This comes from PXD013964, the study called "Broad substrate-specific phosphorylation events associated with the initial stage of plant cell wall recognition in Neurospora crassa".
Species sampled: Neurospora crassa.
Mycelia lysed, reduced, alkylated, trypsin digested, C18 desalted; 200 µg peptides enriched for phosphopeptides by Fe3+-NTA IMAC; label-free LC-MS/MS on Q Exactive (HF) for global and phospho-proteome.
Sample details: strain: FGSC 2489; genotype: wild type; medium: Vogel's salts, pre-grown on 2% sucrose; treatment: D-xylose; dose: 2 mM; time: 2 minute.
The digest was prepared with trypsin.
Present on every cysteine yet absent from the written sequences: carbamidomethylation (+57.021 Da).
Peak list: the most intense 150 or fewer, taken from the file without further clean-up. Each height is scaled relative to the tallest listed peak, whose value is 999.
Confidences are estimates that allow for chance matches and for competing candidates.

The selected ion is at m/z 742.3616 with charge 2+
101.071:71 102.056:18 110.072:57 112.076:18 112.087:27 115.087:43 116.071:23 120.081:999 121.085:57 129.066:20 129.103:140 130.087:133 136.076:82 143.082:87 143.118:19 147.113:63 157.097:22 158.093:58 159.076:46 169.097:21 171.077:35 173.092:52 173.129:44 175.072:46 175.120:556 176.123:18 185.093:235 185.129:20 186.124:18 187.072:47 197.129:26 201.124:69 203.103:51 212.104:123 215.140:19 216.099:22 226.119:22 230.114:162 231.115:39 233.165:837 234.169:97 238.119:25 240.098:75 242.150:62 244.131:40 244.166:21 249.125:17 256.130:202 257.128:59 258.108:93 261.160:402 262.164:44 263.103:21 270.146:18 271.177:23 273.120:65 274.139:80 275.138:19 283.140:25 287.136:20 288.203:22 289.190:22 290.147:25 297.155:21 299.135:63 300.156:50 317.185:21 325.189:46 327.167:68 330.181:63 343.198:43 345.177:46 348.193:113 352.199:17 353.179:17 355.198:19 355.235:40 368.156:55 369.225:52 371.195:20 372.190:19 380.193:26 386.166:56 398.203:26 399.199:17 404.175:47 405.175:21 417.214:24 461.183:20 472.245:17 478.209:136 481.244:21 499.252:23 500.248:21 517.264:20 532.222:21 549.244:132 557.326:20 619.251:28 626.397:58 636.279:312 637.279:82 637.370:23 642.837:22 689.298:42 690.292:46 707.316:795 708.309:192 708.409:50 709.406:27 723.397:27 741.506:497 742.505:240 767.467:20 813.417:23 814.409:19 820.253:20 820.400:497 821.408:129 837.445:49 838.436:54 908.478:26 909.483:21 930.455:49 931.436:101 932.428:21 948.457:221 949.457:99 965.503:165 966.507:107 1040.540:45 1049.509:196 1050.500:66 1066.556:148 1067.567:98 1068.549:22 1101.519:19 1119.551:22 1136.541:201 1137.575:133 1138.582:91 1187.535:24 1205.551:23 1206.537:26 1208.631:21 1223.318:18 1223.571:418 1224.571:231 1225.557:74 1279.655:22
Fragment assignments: 175.120 = y1, 290.147 = y2, 478.209 = y4, 549.244 = y5, 636.279 = y6, 707.316 = y7, 820.400 = y8, 948.457 = y9, 1049.509 = y10, 1136.541 = y11, 1223.571 = y12, 261.160 = b2, 348.193 = b3, 158.093 = y1-NH3, 273.120 = y2-NH3, 461.183 = y4-NH3, 532.222 = y5-NH3, 619.251 = y6-NH3, 690.292 = y7-NH3, 930.455 = y9-H2O, 931.436 = y9-NH3, 1205.551 = y12-H2O, 1206.537 = y12-NH3, 330.181 = b3-H2O, 417.214 = b4-H2O, 233.165 = a2, 129.066 = AG internal, 159.076 = AS internal, 173.129 = LS-CO internal, 175.072 = SS internal, 185.129 = IA internal, 201.124 = LS internal, 212.104 = TQ-H2O internal, 216.099 = SAG internal, 230.114 = TQ internal, 242.150 = QI internal, 287.136 = ASAG internal, 325.189 = TQI-H2O internal, 343.198 = TQI internal, 101.071 = Q immonium, 112.087 = R-NH3 immonium, 120.081 = F immonium, 121.085 = F immonium M+1, 176.123 = y1 M+1, 231.115 = TQ internal M+1, 234.169 = a2 M+1, 262.164 = b2 M+1, 637.279 = y6 M+1, 821.408 = y8 M+1, 949.457 = y9 M+1, 1224.571 = y12 M+1
Leading candidate: FLSSTQIASAGMDR
Estimated probability: 99%
Modifications: none
Chemical formula: C62H102N18O22S
Error: -3.4 ppm
Matched intensity: 60%
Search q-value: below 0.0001
Precursor neutral mass: 1482.709 Da